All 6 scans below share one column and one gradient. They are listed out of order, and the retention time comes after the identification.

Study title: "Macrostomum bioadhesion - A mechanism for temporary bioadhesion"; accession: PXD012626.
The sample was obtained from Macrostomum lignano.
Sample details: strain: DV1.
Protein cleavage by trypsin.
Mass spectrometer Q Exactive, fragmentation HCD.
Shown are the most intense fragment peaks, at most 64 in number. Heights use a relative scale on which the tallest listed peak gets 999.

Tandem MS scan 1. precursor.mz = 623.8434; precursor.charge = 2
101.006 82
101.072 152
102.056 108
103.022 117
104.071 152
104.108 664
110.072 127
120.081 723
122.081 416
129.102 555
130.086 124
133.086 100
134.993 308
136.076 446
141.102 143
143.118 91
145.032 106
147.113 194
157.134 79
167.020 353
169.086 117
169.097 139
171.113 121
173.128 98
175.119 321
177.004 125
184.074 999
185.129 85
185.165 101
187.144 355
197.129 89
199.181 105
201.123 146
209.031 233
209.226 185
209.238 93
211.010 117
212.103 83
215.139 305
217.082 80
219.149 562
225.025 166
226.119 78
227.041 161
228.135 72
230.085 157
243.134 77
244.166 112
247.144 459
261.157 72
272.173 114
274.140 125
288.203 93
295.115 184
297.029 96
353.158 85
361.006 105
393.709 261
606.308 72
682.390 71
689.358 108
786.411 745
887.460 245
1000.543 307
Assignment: FVITPGSEQIR [high]
Fragment annotation:
101.07	immonium Q
102.06	immonium E
120.08	immonium F
175.12	y1
219.15	a2
247.14	b2
288.20	y2
393.71	y7^2
689.36	y6
786.41	y7
887.46	y8
1000.54	y9
RT: 37.6 min

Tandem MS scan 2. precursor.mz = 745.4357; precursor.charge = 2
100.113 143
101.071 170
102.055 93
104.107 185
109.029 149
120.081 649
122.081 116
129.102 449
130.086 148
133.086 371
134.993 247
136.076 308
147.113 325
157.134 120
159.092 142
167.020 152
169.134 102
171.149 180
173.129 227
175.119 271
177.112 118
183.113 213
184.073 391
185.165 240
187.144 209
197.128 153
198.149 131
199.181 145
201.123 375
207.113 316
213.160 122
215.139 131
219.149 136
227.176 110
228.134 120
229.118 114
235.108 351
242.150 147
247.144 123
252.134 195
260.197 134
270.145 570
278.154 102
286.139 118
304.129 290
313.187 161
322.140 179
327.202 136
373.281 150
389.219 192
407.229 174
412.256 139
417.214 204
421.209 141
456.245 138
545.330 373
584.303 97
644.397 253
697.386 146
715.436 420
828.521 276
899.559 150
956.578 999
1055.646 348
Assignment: LSSFVGAIAVGDLIK [high]
Fragment annotation:
120.08	immonium F
129.10	y1-H2O
130.09	y1-NH3
147.11	y1
173.13	a2
183.11	b2-H2O
199.18	int LI-CO
201.12	b2
207.11	int SF-CO
219.15	int FV-CO
227.18	int LI
228.13	int VGA
229.12	int DL
235.11	int SF
242.15	int GAI
247.14	int FV
260.20	y2
270.15	b3-H2O
286.14	int GDL
304.13	int SSF-H2O
313.19	int GAIA
322.14	int SSF
373.28	y3
417.21	b4-H2O
421.21	int SSFV
545.33	y5
644.40	y6
715.44	y7
828.52	y8
899.56	y9
956.58	y10
1055.65	y11
RT: 58.0 min

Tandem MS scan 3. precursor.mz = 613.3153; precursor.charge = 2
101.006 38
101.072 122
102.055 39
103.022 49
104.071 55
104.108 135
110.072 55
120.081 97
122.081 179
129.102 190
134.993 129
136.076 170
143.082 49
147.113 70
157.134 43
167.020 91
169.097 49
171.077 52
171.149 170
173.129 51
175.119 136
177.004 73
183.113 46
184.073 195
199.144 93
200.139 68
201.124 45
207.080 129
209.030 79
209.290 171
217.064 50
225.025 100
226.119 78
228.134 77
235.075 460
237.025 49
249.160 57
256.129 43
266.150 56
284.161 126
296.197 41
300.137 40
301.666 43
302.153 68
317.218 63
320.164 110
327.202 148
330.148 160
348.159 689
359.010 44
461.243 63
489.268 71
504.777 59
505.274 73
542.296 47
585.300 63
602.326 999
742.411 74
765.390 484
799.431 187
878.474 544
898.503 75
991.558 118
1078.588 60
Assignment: M(+15.99)SILYPATTGR [high]
Fragment annotation:
136.08	immonium Y
169.10	int PA
171.08	b2-CH4SO
173.13	int SI-CO
175.12	y1
183.11	int SI-H2O
201.12	int SI
207.08	a2
217.06	b2-H2O
235.08	b2
284.16	b3-CH4SO
301.67	y6^2
320.16	a3
330.15	b3-H2O
348.16	b3
461.24	b4
505.27	y5
585.30	y6-NH3
602.33	y6
765.39	y7
878.47	y8
991.56	y9
1078.59	y10
RT: 33.0 min

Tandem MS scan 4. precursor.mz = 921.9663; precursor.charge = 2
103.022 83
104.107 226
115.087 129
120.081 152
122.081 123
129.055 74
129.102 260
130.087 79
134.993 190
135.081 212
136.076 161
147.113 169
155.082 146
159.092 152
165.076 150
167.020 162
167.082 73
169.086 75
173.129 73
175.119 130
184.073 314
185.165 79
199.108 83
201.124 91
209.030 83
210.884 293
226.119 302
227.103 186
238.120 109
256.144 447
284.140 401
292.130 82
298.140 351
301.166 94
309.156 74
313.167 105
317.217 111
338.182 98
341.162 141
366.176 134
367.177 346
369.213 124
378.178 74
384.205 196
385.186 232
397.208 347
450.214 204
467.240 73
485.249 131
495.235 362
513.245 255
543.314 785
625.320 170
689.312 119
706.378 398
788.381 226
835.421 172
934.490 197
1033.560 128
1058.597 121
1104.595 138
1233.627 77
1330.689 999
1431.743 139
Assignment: AGPWTPEAVVEYPEAVK [high]
Fragment annotation:
129.10	y1-H2O
130.09	y1-NH3
136.08	immonium Y
147.11	y1
159.09	immonium W
226.12	b3
298.14	int PEA
317.22	y3
341.16	int GPW
367.18	int PWT-H2O
385.19	int PWT
397.21	int PEAV
485.25	a5
495.24	b5-H2O
513.25	b5
543.31	y5
625.32	int PEAVVE
706.38	y6
835.42	y7
934.49	y8
1033.56	y9
1104.60	y10
1233.63	y11
1330.69	y12
1431.74	y13
RT: 48.6 min

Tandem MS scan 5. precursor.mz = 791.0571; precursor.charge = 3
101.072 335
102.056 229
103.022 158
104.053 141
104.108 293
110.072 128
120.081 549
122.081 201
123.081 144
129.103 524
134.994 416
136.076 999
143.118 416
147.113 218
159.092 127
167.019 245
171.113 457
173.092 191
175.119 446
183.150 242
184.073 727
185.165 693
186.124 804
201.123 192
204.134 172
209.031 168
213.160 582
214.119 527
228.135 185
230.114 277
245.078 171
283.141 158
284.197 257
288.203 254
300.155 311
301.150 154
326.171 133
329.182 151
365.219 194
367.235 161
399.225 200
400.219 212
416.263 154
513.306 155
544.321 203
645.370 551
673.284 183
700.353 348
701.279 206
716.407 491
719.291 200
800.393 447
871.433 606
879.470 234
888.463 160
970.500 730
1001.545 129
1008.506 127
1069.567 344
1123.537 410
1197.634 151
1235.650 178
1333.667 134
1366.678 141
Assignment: GLEVLYM(+15.99)TDPIDEYATQQLR [high]
Fragment annotation:
101.07	immonium Q
102.06	immonium E
104.05	immonium M
136.08	immonium Y
143.12	a2
171.11	b2
175.12	y1
283.14	int ATQ-H2O
288.20	y2
300.16	b3
301.15	int ATQ
326.17	int DPI
399.23	b4
416.26	y3
544.32	y4
645.37	y5
716.41	y6
879.47	y7
1008.51	y8
1123.54	y9
1333.67	y11
Likely interfering peptide: LVATQVVAGTNYFAK [z=2] - y1 147.11, b2 213.16, b3 284.20, y3 365.22, b5 513.31, y7 800.39, y8 871.43, y9 970.50, y10 1069.57, y11 1197.63
RT: 54.1 min

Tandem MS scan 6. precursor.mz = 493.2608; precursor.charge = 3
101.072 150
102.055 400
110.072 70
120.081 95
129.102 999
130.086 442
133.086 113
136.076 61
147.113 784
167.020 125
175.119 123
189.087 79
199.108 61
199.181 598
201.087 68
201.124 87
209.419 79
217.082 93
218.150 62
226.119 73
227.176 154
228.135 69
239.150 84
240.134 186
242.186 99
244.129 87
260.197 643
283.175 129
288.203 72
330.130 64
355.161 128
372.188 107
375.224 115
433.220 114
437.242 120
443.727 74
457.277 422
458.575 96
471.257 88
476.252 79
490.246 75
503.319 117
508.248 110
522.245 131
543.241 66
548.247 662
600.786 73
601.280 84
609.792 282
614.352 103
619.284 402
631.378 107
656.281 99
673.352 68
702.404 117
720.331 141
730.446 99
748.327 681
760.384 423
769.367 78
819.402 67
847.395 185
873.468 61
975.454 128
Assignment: RFEDAEVQKDIK [high]
Fragment annotation:
101.07	immonium Q
102.06	immonium E
120.08	immonium F
129.10	y1-H2O
130.09	y1-NH3
147.11	y1
201.09	int AE
228.14	int VQ
242.19	y2-H2O
244.13	int KD
260.20	y2
372.19	int QKD
375.22	y3
433.22	b3
471.26	int VQKD
503.32	y4
548.25	b4
600.79	b10-H2O^2
609.79	b10^2
614.35	y5-NH3
619.28	b5
631.38	y5
720.33	a6
730.45	y6
748.33	b6
819.40	a7
847.40	b7
975.45	b8
Likely interfering peptide: LLSTDPAAAK [z=2] - y2 218.15, b2 227.18, y5 457.28, y7 673.35, y8 760.38, y9 873.47
RT: 25.2 min